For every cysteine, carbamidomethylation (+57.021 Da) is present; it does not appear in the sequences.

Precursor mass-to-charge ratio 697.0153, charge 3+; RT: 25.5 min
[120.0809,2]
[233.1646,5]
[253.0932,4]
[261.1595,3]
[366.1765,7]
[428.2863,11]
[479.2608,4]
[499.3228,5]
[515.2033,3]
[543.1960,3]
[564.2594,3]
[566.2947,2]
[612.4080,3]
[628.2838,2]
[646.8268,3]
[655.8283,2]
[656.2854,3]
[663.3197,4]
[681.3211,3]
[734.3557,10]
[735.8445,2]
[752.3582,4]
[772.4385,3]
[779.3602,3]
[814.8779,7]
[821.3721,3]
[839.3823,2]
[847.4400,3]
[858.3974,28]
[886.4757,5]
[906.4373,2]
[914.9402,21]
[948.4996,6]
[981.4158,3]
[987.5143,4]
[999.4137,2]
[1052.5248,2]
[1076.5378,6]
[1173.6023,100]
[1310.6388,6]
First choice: FLISASCHPQTIAVCQTR
Match probability: 0.99
Chemical formula: C89H145N27O27S2 | Theoretical neutral mass: 2088.0245 Da | Precursor error: -0.2 ppm | Share of listed intensity explained: 73% | Bond coverage: 12 of 17 | From protein: Glycine cleavage system P-protein N-terminal domain-containing protein (PPAR00522_LOCUS19934, A0A7S0VS26) | Precursor neutral mass: 2088.024 Da
Fragment matches:
[120.0809,2] Imm-F
[233.1646,5] a2+
[253.0932,4] ?
[261.1595,3] b2+
[366.1765,7] ?
[428.2863,11] ?
[479.2608,4] ?
[499.3228,5] ?
[515.2033,3] ?
[543.1960,3] ?
[564.2594,3] y4+
[566.2947,2] ?
[612.4080,3] ?
[628.2838,2] ?
[646.8268,3] y11-H2O++
[655.8283,2] y11++
[656.2854,3] ?
[663.3197,4] y5+
[681.3211,3] ?
[734.3557,10] y6+
[735.8445,2] y12++
[752.3582,4] ?
[772.4385,3] ?
[779.3602,3] b7+
[814.8779,7] y14++
[821.3721,3] ?
[839.3823,2] ?
[847.4400,3] y7+
[858.3974,28] y15++
[886.4757,5] ?
[906.4373,2] y16-NH3++
[914.9402,21] y16++
[948.4996,6] y8+
[981.4158,3] ?
[987.5143,4] ?
[999.4137,2] ?
[1052.5248,2] ?
[1076.5378,6] y9+
[1173.6023,100] y10+
[1310.6388,6] y11+

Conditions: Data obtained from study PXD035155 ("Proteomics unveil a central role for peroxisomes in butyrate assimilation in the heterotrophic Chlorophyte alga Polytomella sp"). organism=Polytomella sp. SAG 198.80. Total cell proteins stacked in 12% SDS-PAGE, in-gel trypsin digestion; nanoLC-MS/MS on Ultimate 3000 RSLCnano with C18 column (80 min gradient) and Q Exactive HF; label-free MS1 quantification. Conditions of this sample: strain: SAG 198.80; material: cells; medium: HBP medium with butyrate (1 gC/L); time: exponential growth phase. Enzyme used for proteolysis: trypsin. Run on Q Exactive HF.